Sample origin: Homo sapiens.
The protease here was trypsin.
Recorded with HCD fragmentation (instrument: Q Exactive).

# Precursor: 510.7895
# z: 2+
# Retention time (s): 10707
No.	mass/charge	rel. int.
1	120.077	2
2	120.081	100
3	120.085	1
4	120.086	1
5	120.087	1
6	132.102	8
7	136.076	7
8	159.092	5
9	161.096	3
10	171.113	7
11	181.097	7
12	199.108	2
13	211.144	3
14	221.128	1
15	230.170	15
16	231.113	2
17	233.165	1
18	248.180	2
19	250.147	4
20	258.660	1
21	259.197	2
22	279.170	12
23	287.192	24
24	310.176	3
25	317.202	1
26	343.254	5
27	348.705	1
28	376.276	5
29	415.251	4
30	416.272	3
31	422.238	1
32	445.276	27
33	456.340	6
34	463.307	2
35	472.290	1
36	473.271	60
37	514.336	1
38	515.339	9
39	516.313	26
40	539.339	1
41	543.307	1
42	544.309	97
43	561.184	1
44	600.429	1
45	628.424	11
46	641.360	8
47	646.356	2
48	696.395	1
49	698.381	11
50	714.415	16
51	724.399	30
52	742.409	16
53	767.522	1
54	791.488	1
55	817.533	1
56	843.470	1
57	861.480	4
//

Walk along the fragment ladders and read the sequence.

The precursor appears at m/z 510.7895 with charge 2+; its neutral mass is 1019.564 Da.

Reading the b ions from the N-terminus, with a proton (1.007) as the start:
b1 287.192: +286.185 = G with the terminal +229.16
b2 473.271: +186.079 = W
b3 544.309: +71.038 = A
b4 641.360: +97.051 = P
b5 742.409: +101.049 = T
The whole peptide (MH+ - H2O) lies 260.15 above the last b ion, matching possibly F + L/I (order not shown)

These singly charged ions give only part of the sequence: (+229.16)-GWAPT[260.15 Da].

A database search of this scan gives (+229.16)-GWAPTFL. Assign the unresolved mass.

The gap of 260.15 is FL, calculated 260.152.
Its calculated mass is 1019.564 Da, and the precursor gives 1019.564.

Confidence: 0.98
Peaks accounted for:
ion	m/z
F immonium	120.081
y1	132.102
W immonium	159.092
int PT-CO	171.113
int PT-H2O	181.097
int PT	199.108
tag ion	230.170
a1	259.197
y2	279.170
b1	287.192
a2	445.276
b2	473.271
a3	516.313
b3	544.309
b4	641.360
a5	714.415
b5-H2O	724.399
b5	742.409